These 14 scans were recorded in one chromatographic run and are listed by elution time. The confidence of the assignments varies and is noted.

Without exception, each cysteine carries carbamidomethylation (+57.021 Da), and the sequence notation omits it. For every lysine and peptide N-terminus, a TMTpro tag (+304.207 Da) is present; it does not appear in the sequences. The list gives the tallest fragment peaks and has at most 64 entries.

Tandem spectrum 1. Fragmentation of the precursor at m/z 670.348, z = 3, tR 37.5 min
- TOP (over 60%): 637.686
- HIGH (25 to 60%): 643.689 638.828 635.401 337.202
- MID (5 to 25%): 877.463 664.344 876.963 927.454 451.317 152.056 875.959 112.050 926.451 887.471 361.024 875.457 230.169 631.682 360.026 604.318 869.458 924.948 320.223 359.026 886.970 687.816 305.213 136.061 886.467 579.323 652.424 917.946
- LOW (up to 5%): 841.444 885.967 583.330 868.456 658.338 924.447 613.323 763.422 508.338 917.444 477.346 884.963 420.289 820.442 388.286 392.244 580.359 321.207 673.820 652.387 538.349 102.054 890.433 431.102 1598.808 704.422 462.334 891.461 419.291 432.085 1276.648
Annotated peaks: 451.317 y1 | 538.349 y2 | 635.401 y3 | 392.244 b1 | 763.422 b5 | 820.442 b6 | 604.318 b10²⁺ | 687.816 b11²⁺ | 704.422 y4-H3PO4 | 1276.648 b11-H3PO4 | 638.828 b11-H3PO4²⁺ | 637.686 prec-H3PO4³⁺ | 664.344 prec-H2O³⁺ | 305.213 intact tag
First choice: SGTNVGSSGRS(+79.97)PSK
Conf.: almost certain, 98%
Monoisotopic mass: 2008.0236 Da

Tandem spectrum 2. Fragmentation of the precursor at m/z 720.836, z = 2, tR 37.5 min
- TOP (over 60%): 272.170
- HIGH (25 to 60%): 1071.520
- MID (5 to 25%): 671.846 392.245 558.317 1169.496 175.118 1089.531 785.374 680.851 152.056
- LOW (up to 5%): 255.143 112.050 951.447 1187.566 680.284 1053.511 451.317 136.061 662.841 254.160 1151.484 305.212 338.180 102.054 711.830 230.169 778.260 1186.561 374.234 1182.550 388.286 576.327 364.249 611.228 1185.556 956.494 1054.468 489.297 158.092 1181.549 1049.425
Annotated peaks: 175.118 y1 | 272.170 y2 | 785.374 y7 | 1049.425 y9 | 392.245 b1 | 489.297 b2 | 1054.468 b7 | 1169.496 b8 | 158.092 y1-NH3 | 254.160 y2-H2O | 255.143 y2-NH3 | 951.447 y9-H3PO4 | 558.317 b3-H3PO4 | 956.494 b7-H3PO4 | 1071.520 b8-H3PO4 | 1151.484 b8-H2O | 364.249 a1 | 671.846 prec-H3PO4²⁺ | 711.830 prec-H2O²⁺ | 102.054 E immonium | 305.212 intact tag
First choice: SPS(+79.97)PTAEDPR
Conf.: highly likely, 95%
Monoisotopic mass: 1439.6618 Da

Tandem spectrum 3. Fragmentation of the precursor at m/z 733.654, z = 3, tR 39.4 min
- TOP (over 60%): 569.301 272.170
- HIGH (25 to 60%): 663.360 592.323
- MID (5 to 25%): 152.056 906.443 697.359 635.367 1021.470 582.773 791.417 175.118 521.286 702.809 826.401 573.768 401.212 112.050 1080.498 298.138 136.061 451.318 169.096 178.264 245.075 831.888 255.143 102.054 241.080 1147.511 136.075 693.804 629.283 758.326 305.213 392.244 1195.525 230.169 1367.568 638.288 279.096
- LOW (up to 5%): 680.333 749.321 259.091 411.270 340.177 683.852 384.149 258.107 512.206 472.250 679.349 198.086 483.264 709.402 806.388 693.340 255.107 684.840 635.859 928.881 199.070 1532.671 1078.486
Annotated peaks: 175.118 y1 | 272.170 y2 | 401.212 y3 | 472.250 y4 | 569.301 y5 | 697.359 y6 | 826.401 y7 | 392.244 b1 | 521.286 b2 | 592.323 b3 | 663.360 b4 | 791.417 b6 | 906.443 b7 | 1021.470 b8 | 1078.486 b9 | 255.143 y2-NH3 | 679.349 y6-H2O | 680.333 y6-NH3 | 340.177 y6-H2O²⁺ | 1080.498 y10-H3PO4 | 1195.525 y11-H3PO4 | 1367.568 y13-H3PO4 | 1147.511 b10-H3PO4 | 1532.671 b13-H3PO4 | 635.367 a4 | 169.096 int PA | 258.107 int QQ(+0.98) | 298.138 int PAE | 102.054 E immonium | 305.213 intact tag
First choice: SEAAAGDDGS(+79.97)QQ(+0.98)QPAEPR
Conf.: highly likely, 90%
Monoisotopic mass: 2197.9449 Da

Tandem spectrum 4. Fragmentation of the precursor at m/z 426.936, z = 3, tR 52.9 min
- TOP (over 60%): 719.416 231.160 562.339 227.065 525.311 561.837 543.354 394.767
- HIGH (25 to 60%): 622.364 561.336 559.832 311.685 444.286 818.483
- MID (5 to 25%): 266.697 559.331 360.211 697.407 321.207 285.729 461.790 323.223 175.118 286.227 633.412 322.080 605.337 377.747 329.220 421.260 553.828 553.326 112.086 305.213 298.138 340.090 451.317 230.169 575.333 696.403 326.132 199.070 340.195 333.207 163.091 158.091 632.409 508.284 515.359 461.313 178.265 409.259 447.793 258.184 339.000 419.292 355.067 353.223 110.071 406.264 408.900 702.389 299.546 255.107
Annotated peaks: 175.118 y1 | 525.311 y5 | 622.364 y6 | 311.685 y6²⁺ | 719.416 y7 | 360.211 y7²⁺ | 818.483 y8 | 461.313 b1 | 231.160 b1²⁺ | 329.220 b3²⁺ | 377.747 b4²⁺ | 461.790 b6²⁺ | 158.091 y1-NH3 | 340.195 y3-NH3 | 508.284 y5-NH3 | 605.337 y6-NH3 | 702.389 y7-NH3 | 543.354 b2-NH3 | 421.260 prec-NH3³⁺ | 112.086 R-NH3 immonium | 305.213 intact tag
First choice: RVPPPALS(-18.01)R
Conf.: highly likely, 90%
Monoisotopic mass: 1277.7893 Da

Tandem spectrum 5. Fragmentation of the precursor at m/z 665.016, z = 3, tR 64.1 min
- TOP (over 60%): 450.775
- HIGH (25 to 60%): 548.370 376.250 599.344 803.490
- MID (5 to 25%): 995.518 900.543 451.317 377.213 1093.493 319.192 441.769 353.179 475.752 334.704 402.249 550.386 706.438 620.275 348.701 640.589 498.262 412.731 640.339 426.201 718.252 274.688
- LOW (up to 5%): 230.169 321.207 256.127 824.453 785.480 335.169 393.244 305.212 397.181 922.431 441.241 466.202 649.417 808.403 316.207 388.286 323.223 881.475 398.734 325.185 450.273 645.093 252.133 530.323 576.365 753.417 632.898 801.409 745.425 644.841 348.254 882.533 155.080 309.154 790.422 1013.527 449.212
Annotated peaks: 451.317 y1 | 548.370 y2 | 274.688 y2²⁺ | 649.417 y3 | 706.438 y4 | 803.490 y5 | 402.249 y5²⁺ | 900.543 y6 | 450.775 y6²⁺ | 376.250 b1 | 530.323 b3 | 922.431 b7 | 1093.493 b9 | 316.207 y3-H2O²⁺ | 785.480 y5-H2O | 393.244 y5-H2O²⁺ | 882.533 y6-H2O | 441.769 y6-H2O²⁺ | 599.344 b4-H3PO4 | 753.417 b6-H3PO4 | 824.453 b7-H3PO4 | 881.475 b8-H3PO4 | 995.518 b9-H3PO4 | 348.254 a1 | 155.080 int PG | 252.133 int PPG | 256.127 int PGT | 309.154 int NPP | 353.179 int PPGT | 397.181 int PGAGN | 305.212 intact tag
First choice: APGS(+79.97)PGAGNPPGTPK
Conf.: almost certain, 98%
Monoisotopic mass: 1992.0327 Da

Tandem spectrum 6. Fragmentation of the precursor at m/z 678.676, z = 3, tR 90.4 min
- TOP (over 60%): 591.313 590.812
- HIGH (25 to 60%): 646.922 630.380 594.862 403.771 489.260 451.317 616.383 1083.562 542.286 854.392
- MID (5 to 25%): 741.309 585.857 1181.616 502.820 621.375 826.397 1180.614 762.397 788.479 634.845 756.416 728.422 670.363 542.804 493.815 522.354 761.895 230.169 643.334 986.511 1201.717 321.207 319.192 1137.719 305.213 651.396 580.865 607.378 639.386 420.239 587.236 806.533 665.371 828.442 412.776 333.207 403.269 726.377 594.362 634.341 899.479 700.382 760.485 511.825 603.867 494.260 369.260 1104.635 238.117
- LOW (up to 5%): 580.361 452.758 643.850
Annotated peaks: 700.382 y5 | 828.442 y7 | 899.479 y8 | 986.511 y9 | 1083.562 y10 | 542.286 y10²⁺ | 1180.614 y11 | 590.812 y11²⁺ | 420.239 b1 | 587.236 b2 | 741.309 b4 | 854.392 b5 | 489.260 b2-H3PO4 | 643.334 b4-H3PO4 | 756.416 b5-H3PO4 | 826.397 a5 | 305.213 intact tag | 1181.616 y11 M+1
First choice: DS(+79.97)PGIPPSAGAHQLFR
Conf.: almost certain, 99%
Monoisotopic mass: 2033.0056 Da

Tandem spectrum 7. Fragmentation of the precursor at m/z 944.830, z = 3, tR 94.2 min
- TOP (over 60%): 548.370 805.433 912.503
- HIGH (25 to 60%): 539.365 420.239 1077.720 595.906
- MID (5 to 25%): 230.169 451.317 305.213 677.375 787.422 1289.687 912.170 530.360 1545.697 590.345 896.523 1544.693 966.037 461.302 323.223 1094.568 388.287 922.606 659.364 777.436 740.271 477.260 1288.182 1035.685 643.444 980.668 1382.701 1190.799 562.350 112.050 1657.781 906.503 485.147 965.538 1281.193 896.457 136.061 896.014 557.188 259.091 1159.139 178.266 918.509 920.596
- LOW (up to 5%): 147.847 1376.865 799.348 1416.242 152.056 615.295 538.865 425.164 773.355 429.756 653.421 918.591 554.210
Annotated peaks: 451.317 y1 | 548.370 y2 | 980.668 y3 | 1077.720 y4 | 539.365 y4²⁺ | 1190.799 y5 | 595.906 y5²⁺ | 653.421 y6²⁺ | 1376.865 y7 | 420.239 b1 | 477.260 b2 | 590.345 b3 | 530.360 y2-H2O | 965.538 y12-H2O²⁺ | 966.037 y12-NH3²⁺ | 659.364 b4-H3PO4 | 787.422 b5-H3PO4 | 1544.693 b12-H3PO4 | 1657.781 b13-H3PO4 | 562.350 a3 | 912.170 prec-H3PO4³⁺ | 259.091 int EE | 643.444 int IPK | 305.213 intact tag | 1545.697 b12-H3PO4 M+1
First choice: N(+0.98)GLS(+79.97)QPSEEEADIPKPK
Conf.: highly likely, 85%
Competing matches: something unlisted [less likely, 15%]
Monoisotopic mass: 2831.4776 Da

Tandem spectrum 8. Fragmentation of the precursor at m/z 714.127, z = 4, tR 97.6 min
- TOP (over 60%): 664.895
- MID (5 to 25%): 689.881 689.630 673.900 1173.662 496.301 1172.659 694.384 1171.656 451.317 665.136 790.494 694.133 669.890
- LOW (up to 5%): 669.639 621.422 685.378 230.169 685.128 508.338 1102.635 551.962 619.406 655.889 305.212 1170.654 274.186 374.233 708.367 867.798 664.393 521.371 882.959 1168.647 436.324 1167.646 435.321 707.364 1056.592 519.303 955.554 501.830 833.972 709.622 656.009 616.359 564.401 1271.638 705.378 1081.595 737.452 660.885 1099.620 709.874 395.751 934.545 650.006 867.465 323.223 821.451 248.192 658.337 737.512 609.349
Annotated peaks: 451.317 y1 | 564.401 y2 | 790.494 y4 | 395.751 y4²⁺ | 934.545 y6 | 1102.635 y8 | 882.959 y13²⁺ | 658.337 b9²⁺ | 1171.656 y9-H3PO4 | 833.972 y13-H3PO4²⁺ | 496.301 b7-H3PO4²⁺ | 609.349 b9-H3PO4²⁺ | 689.630 prec-H3PO4⁴⁺ | 709.622 prec-H2O⁴⁺ | 709.874 prec-NH3⁴⁺ | 305.212 intact tag | 689.881 prec-H3PO4⁴⁺ M+1 | 1172.659 y9-H3PO4 M+1 | 1173.662 y9-H3PO4 M+2
First choice: RPGPPLS(+79.97)PEIRS(+79.97)PAGSPELK
Conf.: highly likely, 85%
Competing matches: something unlisted [less likely, 15%]
Monoisotopic mass: 2852.4848 Da

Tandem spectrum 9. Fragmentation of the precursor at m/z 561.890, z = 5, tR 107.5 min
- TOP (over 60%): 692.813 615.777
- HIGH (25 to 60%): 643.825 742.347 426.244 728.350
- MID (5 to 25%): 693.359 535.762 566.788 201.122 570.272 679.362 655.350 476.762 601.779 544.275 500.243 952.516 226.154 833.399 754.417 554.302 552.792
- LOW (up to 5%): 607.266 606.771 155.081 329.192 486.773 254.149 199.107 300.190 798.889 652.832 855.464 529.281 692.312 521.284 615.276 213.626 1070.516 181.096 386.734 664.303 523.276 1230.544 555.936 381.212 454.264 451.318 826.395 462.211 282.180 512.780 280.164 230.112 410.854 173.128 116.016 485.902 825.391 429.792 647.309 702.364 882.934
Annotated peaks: 329.192 y3 | 426.244 y4 | 213.626 y4²⁺ | 554.302 y5 | 655.350 y6 | 754.417 y7 | 855.464 y8 | 952.516 y9 | 476.762 y9²⁺ | 500.243 b5²⁺ | 1070.516 b6 | 535.762 b6²⁺ | 1230.544 b7 | 615.777 b7²⁺ | 664.303 b8²⁺ | 692.813 b9²⁺ | 742.347 b10²⁺ | 798.889 b11²⁺ | 386.734 b4-H3PO4²⁺ | 486.773 b6-H3PO4²⁺ | 566.788 b7-H3PO4²⁺ | 606.771 b7-H2O²⁺ | 607.266 b7-NH3²⁺ | 643.825 b9-H3PO4²⁺ | 693.359 b10-H3PO4²⁺ | 833.399 b12-H2O²⁺ | 882.934 b13-H2O²⁺ | 155.081 int PG | 173.128 int LS-CO | 181.096 int PT-H2O | 199.107 int PT | 201.122 int LS | 230.112 int TQ | 254.149 int PGV | 282.180 int VLS-H2O | 300.190 int VLS | 454.264 int PGVLS
First choice: RLS(+79.97)EEACPGVLSVAPTVTQPPGR
Conf.: highly likely, 95%
Monoisotopic mass: 2804.4217 Da

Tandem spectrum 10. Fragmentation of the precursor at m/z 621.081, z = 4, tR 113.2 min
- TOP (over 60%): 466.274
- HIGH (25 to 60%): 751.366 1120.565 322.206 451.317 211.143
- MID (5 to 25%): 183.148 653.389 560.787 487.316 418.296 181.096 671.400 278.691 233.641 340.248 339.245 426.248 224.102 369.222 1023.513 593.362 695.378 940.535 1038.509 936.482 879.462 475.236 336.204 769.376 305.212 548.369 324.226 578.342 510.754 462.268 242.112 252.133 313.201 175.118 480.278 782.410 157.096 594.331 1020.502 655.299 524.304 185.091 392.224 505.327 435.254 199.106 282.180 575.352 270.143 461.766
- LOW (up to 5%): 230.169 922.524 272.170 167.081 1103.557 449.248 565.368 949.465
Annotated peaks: 175.118 y1 | 272.170 y2 | 369.222 y3 | 466.274 y4 | 233.641 y4²⁺ | 594.331 y5 | 695.378 y6 | 782.410 y7 | 879.462 y8 | 936.482 y9 | 1023.513 y10 | 1120.565 y11 | 560.787 y11²⁺ | 418.296 b1 | 769.376 b4 | 1038.509 b7 | 449.248 y4-NH3 | 487.316 b2-H3PO4 | 671.400 b4-H3PO4 | 751.366 b4-H2O | 949.465 b6-H2O | 940.535 b7-H3PO4 | 1020.502 b7-H2O | 157.096 int PS-CO | 167.081 int PS-H2O | 181.096 int PT-H2O | 183.148 int PI-CO | 185.091 int PS | 199.106 int PT | 211.143 int PI | 224.102 int PSG-H2O | 242.112 int PSG | 252.133 int PTA-H2O | 270.143 int PTA | 282.180 int API | 324.226 int PIL | 480.278 int PTAPI | 593.362 int PTAPIL | 305.212 intact tag
First choice: LS(+79.97)PSPTAPILPSGPSTQPPPR
Conf.: more likely than not, 70%
Competing matches: LSPS(+79.97)PTAPILPSGPSTQPPPR [less likely, 25%]
Same sequence; the site is what is uncertain.

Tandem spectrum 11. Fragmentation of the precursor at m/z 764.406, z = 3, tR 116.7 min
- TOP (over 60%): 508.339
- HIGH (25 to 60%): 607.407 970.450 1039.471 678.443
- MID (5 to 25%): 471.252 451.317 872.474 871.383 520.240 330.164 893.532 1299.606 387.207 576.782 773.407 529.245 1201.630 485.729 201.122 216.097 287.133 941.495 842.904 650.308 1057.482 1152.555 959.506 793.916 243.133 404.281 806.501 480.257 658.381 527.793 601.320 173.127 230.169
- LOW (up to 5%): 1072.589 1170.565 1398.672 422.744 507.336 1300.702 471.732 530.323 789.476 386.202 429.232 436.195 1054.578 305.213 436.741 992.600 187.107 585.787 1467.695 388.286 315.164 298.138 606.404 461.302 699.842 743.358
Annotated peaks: 451.317 y1 | 508.339 y2 | 607.407 y3 | 678.443 y4 | 806.501 y5 | 893.532 y6 | 992.600 y7 | 404.281 b1 | 461.302 b2 | 871.383 b5 | 970.450 b6 | 1057.482 b7 | 1170.565 b8 | 1299.606 b9 | 1398.672 b10 | 789.476 y5-NH3 | 530.323 b3-H3PO4 | 658.381 b4-H3PO4 | 773.407 b5-H3PO4 | 872.474 b6-H3PO4 | 959.506 b7-H3PO4 | 1039.471 b7-H2O | 1072.589 b8-H3PO4 | 1152.555 b8-H2O | 1201.630 b9-H3PO4 | 1300.702 b10-H3PO4 | 1467.695 b11-H2O | 173.127 int SL-CO | 187.107 int VS | 201.122 int SL | 216.097 int SQ | 243.133 int LE | 287.133 int SQA | 315.164 int VSQ | 330.164 int SLE | 386.202 int VSQA | 429.232 int VSLE | 305.213 intact tag
First choice: VGS(+79.97)QDVSLEVSQAVGK
Conf.: almost certain, 99%
Monoisotopic mass: 2290.2067 Da

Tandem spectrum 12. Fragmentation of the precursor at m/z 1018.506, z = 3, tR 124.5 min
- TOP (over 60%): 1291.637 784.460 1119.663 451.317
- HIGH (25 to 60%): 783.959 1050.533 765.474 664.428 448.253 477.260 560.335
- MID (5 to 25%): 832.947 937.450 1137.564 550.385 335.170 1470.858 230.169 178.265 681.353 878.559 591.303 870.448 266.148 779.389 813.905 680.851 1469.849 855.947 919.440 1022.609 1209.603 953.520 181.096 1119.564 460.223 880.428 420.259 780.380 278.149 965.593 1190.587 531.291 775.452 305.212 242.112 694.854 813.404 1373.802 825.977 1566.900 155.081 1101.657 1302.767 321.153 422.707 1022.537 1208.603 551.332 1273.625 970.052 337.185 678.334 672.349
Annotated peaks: 451.317 y1 | 550.385 y2 | 664.428 y3 | 765.474 y4 | 878.559 y5 | 965.593 y6 | 1022.609 y7 | 1119.663 y8 | 560.335 y8²⁺ | 832.947 y13²⁺ | 477.260 b2 | 591.303 b4 | 678.334 b5 | 779.389 b6 | 880.428 b7 | 937.450 b8 | 1050.533 b9 | 1137.564 b10 | 1208.603 b11 | 1101.657 y8-H2O | 551.332 y8-H2O²⁺ | 1469.849 y12-H3PO4 | 1566.900 y13-H3PO4 | 783.959 y13-H3PO4²⁺ | 919.440 b8-H2O | 1119.564 b10-H2O | 1190.587 b11-H2O | 1291.637 b12-H3PO4 | 1022.537 a9 | 155.081 int PG | 242.112 int PGS | 266.148 int PPA | 305.212 intact tag | 784.460 y13-H3PO4²⁺ M+1 | 1470.858 y12-H3PO4 M+1
First choice: GDGGSTTGLSAT(+79.97)PPAS(+79.97)LPGSLTNVK
Conf.: almost certain, 98%
Monoisotopic mass: 3052.5016 Da

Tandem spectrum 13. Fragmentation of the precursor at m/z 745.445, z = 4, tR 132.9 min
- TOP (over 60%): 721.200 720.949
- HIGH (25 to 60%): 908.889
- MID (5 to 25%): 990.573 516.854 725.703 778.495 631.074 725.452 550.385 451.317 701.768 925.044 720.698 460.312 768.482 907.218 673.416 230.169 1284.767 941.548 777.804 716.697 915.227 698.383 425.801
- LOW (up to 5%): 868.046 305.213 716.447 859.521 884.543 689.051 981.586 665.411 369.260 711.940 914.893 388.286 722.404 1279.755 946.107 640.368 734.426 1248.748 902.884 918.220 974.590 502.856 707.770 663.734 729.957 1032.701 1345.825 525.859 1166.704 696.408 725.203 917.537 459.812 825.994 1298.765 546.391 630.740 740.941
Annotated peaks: 451.317 y1 | 550.385 y2 | 665.411 y3 | 778.495 y4 | 990.573 y6 | 711.940 y7²⁺ | 768.482 y8²⁺ | 825.994 y9²⁺ | 925.044 y11²⁺ | 981.586 y12²⁺ | 369.260 b1²⁺ | 425.801 b2²⁺ | 722.404 b7²⁺ | 663.734 b9³⁺ | 734.426 b11³⁺ | 460.312 b3-H3PO4²⁺ | 1032.701 b4-H3PO4 | 516.854 b4-H3PO4²⁺ | 1345.825 b7-H3PO4 | 673.416 b7-H3PO4²⁺ | 729.957 b8-H3PO4²⁺ | 946.107 b9-H3PO4²⁺ | 720.949 prec-H3PO4⁴⁺ | 740.941 prec-H2O⁴⁺ | 546.391 int LK | 859.521 int PTDLK | 305.213 intact tag | 721.200 prec-H3PO4⁴⁺ M+1
First choice: KLS(+79.97)LPTDLKPDLDVK
Conf.: almost certain, 99%
Monoisotopic mass: 2977.7611 Da

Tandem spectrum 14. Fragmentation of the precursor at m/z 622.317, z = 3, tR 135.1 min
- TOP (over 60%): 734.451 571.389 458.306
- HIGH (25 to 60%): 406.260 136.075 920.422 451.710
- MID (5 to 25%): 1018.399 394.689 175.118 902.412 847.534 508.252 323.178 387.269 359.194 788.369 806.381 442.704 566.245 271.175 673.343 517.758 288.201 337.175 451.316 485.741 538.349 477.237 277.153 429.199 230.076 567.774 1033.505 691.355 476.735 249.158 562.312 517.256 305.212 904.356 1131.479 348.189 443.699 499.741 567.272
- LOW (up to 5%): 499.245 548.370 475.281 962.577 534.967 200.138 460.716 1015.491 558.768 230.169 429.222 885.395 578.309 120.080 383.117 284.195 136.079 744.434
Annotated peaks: 175.118 y1 | 288.201 y2 | 387.269 y3 | 458.306 y4 | 571.389 y5 | 734.451 y6 | 847.534 y7 | 406.260 b1 | 904.356 b5 | 1018.399 b6 | 1131.479 b7 | 271.175 y2-NH3 | 475.281 b2-H2O | 562.312 b3-H3PO4 | 691.355 b4-H3PO4 | 806.381 b5-H3PO4 | 920.422 b6-H3PO4 | 1033.505 b7-H3PO4 | 230.076 int DN | 249.158 int LY-CO | 277.153 int LY | 284.195 int LAV | 348.189 int YLA | 136.075 Y immonium | 305.212 intact tag
First choice: TSS(+79.97)EDNLYLAVLR
Conf.: about even, 50%
Competing matches: TS(+79.97)SEDNLYLAVLR [about even, 45%]
Same sequence; the site is what is uncertain.

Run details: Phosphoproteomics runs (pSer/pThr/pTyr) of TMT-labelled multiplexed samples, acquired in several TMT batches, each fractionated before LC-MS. Experimental condition: fraction: 1. The proteins underwent trypsin digestion. Fragmentation = HCD.